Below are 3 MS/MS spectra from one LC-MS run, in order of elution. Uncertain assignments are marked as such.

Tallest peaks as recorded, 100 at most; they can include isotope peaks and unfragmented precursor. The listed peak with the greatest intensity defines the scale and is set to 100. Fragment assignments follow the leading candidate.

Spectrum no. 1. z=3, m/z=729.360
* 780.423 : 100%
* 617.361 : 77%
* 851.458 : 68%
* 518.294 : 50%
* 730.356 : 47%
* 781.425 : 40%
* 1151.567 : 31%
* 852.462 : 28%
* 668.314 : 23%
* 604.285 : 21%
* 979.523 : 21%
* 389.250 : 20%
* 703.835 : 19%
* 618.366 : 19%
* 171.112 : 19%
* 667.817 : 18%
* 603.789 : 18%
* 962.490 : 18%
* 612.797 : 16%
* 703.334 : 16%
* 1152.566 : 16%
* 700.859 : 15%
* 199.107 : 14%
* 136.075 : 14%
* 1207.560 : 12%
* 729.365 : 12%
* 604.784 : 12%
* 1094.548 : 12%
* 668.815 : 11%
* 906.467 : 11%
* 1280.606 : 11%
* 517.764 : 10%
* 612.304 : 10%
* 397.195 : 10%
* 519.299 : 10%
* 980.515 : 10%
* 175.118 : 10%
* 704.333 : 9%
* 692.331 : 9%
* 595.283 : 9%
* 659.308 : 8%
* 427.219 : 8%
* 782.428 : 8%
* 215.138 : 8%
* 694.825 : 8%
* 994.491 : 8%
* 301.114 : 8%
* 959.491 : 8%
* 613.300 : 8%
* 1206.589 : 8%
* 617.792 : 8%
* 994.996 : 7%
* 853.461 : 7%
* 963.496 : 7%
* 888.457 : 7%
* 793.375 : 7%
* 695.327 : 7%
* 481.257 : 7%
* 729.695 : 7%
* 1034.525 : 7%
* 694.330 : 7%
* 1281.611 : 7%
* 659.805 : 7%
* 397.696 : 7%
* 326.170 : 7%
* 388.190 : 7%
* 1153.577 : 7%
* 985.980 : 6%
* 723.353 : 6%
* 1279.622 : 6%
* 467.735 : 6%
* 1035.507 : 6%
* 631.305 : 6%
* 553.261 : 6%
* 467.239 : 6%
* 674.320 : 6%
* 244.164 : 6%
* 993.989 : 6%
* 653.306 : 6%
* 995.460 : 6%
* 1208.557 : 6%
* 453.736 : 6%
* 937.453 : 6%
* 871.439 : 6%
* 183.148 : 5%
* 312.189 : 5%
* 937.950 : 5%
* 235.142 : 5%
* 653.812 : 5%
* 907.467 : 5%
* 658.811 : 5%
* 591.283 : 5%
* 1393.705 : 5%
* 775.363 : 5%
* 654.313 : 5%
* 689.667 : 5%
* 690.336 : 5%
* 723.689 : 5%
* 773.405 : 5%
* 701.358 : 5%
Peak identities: y6 780.423 | y5 617.361 | y7 851.458 | y4 518.294 | y6 isotope 781.425 | y10 1151.567 | y7 isotope 852.462 | b12²⁺ 668.314 | b11²⁺ 604.285 | y8 979.523 | y3 389.250 | b13²⁺ 703.835 | y5 isotope 618.366 | a2 171.112 | y8-NH3 962.490 | y10 isotope 1152.566 | b2 199.107 | imm. Y 136.075 | b11 1207.560 | precursor³⁺ 729.365 | b11²⁺ isotope 604.784 | y9 1094.548 | b12²⁺ isotope 668.815 | b8 906.467 | y11 1280.606 | b7²⁺ 397.195 | y4 isotope 519.299 | y1 175.118 | b13²⁺ isotope 704.333 | b6 692.331 | b11-H2O²⁺ 595.283 | b12-H2O²⁺ 659.308 | b4 427.219 | y6 2nd isotope 782.428 | internal TL 215.138 | b13-H2O²⁺ 694.825 | y17²⁺ 994.491 | internal GDQ 301.114 | y17²⁺ isotope 994.996 | y7 2nd isotope 853.461 | y8-NH3 isotope 963.496 | b8-H2O 888.457 | b7 793.375 | b13-H2O²⁺ isotope 695.327 | y8-H2O²⁺ 481.257 | precursor³⁺ isotope 729.695 | y11 isotope 1281.611 | b12-H2O²⁺ isotope 659.805 | b7²⁺ isotope 397.696 | internal PLD 326.170 | b7-H2O²⁺ 388.190 | y10 2nd isotope 1153.577 | y17-NH3²⁺ 985.980 | precursor-H2O³⁺ 723.353 | b9 1035.507 | b6-H2O 674.320 | b11 isotope 1208.557 | b8²⁺ 453.736 | y15-H2O²⁺ 871.439 | b3 312.189 | b8 isotope 907.467 | internal PLDQH 591.283 | y12 1393.705 | b7-H2O 775.363 | precursor-H2O³⁺ isotope 723.689
Call: TPLDQHTLQ(deam)GDQAYVETIR
Conf.: moderate, 80%
Could also be: TPLDQHTLQGDQAYVETIR isolated at M+1 [very weak, 15%]
Either deamidation, or the instrument picked a heavier isotope.
Species: Homo sapiens

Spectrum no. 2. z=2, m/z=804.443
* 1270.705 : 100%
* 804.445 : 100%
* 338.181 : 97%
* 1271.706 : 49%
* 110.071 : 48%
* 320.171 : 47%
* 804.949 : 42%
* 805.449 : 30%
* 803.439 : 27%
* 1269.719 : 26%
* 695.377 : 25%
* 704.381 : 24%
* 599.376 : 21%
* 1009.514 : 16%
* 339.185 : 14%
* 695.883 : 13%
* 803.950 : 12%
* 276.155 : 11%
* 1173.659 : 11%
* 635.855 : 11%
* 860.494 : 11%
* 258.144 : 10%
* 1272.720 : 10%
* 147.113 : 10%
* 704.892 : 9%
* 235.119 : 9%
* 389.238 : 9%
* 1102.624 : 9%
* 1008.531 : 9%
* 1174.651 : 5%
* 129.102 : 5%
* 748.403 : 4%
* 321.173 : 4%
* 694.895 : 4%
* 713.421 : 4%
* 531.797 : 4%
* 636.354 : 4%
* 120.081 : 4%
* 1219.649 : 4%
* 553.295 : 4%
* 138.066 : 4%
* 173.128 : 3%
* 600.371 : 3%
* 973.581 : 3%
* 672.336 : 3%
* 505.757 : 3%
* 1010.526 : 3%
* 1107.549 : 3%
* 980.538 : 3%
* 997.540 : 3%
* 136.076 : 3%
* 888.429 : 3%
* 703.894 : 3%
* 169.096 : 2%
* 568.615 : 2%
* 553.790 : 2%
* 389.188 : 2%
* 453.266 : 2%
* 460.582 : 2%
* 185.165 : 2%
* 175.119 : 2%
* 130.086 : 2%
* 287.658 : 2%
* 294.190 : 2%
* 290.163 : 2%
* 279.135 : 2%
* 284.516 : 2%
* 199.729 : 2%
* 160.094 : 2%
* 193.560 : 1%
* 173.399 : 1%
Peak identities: y11 1270.705 | precursor²⁺ 804.445 | b3 338.181 | y11 isotope 1271.706 | imm. H 110.071 | b3-H2O 320.171 | precursor²⁺ isotope 804.949 | precursor²⁺ 2nd isotope 805.449 | y12-H2O²⁺ 695.377 | y12²⁺ 704.381 | y5 599.376 | b9 1009.514 | b3 isotope 339.185 | y12-H2O²⁺ isotope 695.883 | y2 276.155 | y10 1173.659 | y11²⁺ 635.855 | y7 860.494 | y2-H2O 258.144 | y11 2nd isotope 1272.720 | y1 147.113 | internal HP 235.119 | y3 389.238 | y9 1102.624 | y1-H2O 129.102 | b7 748.403 | b3-H2O isotope 321.173 | y6 713.421 | y11²⁺ isotope 636.354 | imm. F 120.081 | b11 1219.649 | a2 173.128 | y8 973.581 | internal PAQ(deam)IFN 672.336 | b9 isotope 1010.526 | internal PA 169.096 | b10²⁺ 553.790 | y1-NH3 130.086
Call: SLHPAQ(deam)IFNPLLEK
Conf.: very strong, 99%
PTMs: deamidation on Q6; Molecular formula: C75H118N18O21; Theoretical neutral mass: 1606.8719 Da; Species: Homo sapiens

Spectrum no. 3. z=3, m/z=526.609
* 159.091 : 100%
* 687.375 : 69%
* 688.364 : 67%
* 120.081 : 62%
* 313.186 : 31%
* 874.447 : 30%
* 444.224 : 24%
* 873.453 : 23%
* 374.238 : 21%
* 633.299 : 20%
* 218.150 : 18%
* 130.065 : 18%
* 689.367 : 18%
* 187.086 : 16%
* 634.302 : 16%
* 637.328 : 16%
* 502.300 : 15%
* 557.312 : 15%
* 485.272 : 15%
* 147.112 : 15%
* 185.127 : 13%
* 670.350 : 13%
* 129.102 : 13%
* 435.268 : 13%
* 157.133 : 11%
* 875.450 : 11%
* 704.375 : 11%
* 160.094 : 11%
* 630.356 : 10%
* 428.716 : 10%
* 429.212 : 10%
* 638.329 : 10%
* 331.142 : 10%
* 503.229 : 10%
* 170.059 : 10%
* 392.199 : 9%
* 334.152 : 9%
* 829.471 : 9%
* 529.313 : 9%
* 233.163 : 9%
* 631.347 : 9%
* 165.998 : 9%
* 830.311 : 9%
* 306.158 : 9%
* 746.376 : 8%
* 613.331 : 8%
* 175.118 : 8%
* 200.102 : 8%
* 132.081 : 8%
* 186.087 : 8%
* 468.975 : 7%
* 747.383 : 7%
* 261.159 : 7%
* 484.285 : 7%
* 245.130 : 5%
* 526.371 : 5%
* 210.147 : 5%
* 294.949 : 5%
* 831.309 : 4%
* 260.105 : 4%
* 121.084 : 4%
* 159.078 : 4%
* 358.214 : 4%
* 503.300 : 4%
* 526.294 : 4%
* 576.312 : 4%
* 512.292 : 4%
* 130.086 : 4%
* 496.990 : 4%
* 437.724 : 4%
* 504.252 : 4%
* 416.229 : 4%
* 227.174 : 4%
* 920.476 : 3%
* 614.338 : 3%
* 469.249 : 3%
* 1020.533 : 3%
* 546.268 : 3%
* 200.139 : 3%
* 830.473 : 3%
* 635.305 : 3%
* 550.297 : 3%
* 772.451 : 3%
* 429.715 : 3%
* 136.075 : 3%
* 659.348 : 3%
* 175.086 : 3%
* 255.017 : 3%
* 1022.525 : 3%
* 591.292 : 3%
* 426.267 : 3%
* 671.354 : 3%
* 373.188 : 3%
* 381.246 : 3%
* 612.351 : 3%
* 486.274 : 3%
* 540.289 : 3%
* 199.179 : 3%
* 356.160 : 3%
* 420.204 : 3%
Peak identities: imm. W 159.091 | y7 688.364 | imm. F 120.081 | b3 313.186 | y8 874.447 | b4 444.224 | y4 374.238 | y2 218.150 | y7 isotope 689.367 | y5 502.300 | b5 557.312 | y5-NH3 485.272 | y1 147.112 | b2 185.127 | y1-H2O 129.102 | a2 157.133 | y8 isotope 875.450 | b6 704.375 | imm. W isotope 160.094 | y8-NH3²⁺ 429.212 | internal AQM 331.142 | internal MLF 392.199 | internal FW 334.152 | a5 529.313 | internal LF-CO 233.163 | y6 631.347 | internal FW-CO 306.158 | internal AQ 200.102 | internal QG 186.087 | internal LF 261.159 | internal ML 245.130 | internal QM 260.105 | imm. F isotope 121.084 | y5 isotope 503.300 | y1-NH3 130.086 | y8²⁺ 437.724 | a4 416.229 | y2-H2O 200.139 | y8-NH3²⁺ isotope 429.715 | internal QML 373.188 | y5-NH3 isotope 486.274 | b5-NH3 540.289
Call: LAQMLFWGQ(deam)QGVAK
Conf.: weak, 55%
Could also be: LAQMLFWGQQGVAK isolated at M+1 [weak, 45%]
Either deamidation, or the instrument picked a heavier isotope.
Species: Homo sapiens

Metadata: The biological source of the sample is Homo sapiens. Protein cleavage by trypsin. Precursors were fragmented using HCD.